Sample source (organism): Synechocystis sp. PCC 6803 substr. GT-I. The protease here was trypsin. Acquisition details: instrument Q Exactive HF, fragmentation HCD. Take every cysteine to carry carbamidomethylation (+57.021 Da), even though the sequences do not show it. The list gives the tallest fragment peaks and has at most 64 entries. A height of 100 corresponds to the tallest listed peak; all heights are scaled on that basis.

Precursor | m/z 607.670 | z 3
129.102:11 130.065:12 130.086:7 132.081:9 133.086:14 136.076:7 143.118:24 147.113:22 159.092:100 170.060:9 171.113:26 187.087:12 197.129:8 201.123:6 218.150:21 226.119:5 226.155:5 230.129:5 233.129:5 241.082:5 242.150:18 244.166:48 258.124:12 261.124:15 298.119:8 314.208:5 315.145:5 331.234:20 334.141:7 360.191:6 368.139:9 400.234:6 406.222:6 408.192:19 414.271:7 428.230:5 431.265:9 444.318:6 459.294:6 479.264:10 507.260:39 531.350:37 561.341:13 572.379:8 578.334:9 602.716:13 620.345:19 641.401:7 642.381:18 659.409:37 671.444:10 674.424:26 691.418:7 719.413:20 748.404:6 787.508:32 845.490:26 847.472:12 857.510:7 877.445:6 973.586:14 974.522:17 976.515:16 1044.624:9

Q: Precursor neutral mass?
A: Using (m/z − 1.00728) × 3, the mass is 1819.988 Da.

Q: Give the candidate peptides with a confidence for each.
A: VPYFVLQEWQSLLAK (confidence 98%)

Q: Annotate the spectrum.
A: 147.113 y1 +K | 218.150 y2 +A | 331.234 y3 +L | 444.318 y4 +L | 531.350 y5 +S | 659.409 y6 +Q | 845.490 y7 +W | 974.522 y8 +E | 197.129 b2 +VP | 360.191 b3 +Y | 507.260 b4 +F | 719.413 b6 +VL | 847.472 b7 +Q | 976.515 b8 +E | 129.102 y1-H2O | 130.086 y1-NH3 | 201.123 y2-NH3 | 314.208 y3-NH3 | 641.401 y6-H2O | 642.381 y6-NH3 | 479.264 a4 | 691.418 a6 | 233.129 internal PY-CO | 242.150 internal LQ | 261.124 internal PY | 315.145 internal WQ | 408.192 internal PYF | 620.345 internal PYFVL | 748.404 internal PYFVLQ | 136.076 imm(Y) | 159.092 imm(W)

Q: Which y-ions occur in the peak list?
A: y1, y2, y3, y4, y5, y6, y7 and y8.

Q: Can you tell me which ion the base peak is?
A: Identity of m/z 159.092: imm(W) - the immonium ion of tryptophan.